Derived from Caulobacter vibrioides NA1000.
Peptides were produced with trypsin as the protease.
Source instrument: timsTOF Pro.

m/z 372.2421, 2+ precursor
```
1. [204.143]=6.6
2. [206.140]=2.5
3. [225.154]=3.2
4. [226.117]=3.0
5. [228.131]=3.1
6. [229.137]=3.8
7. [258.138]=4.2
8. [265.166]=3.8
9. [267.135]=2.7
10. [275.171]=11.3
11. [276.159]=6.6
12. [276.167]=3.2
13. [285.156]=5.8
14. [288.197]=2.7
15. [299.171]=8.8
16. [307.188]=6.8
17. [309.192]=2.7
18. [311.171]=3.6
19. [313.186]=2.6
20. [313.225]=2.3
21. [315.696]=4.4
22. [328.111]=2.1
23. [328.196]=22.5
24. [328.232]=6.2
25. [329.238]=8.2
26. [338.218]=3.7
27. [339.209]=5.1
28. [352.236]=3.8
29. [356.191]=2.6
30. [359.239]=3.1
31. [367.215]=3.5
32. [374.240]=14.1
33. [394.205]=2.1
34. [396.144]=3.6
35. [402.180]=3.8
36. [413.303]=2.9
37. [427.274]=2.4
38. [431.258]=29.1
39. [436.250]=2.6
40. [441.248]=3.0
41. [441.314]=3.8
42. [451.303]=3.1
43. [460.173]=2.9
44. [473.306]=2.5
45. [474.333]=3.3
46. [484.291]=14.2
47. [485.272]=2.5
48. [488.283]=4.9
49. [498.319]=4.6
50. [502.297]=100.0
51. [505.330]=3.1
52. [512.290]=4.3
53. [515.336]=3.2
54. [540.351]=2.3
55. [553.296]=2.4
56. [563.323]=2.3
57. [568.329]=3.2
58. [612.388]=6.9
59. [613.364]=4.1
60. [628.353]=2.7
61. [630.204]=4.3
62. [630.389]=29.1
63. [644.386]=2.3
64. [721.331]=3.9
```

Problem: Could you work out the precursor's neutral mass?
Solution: Using (m/z − 1.00728) × 2, the mass is 742.470 Da.

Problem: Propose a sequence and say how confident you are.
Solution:
#1 LKAGVAGK (confidence 0.99)

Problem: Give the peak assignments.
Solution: 275.17 = y3 | 285.16 = GVAG internal | 299.17 = AGVA internal | 307.19 = y7-NH3++ | 313.23 = b3 | 315.70 = y7++ | 352.24 = b4-H2O | 374.24 = y4 | 431.26 = y5 | 451.30 = b5-H2O | 485.27 = y6-NH3 | 502.30 = y6 | 540.35 = b6 | 613.36 = y7-NH3 | 630.39 = y7

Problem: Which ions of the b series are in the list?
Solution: b3 and b6.

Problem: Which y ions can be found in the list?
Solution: y3, y4, y5, y6 and y7.

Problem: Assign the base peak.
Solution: Peak at m/z 502.297, assigned y6: the last 6 residues (AGVAGK), charge 1+.

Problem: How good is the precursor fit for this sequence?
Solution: The deviation from the calculated m/z of 372.2423 is -0.6 ppm.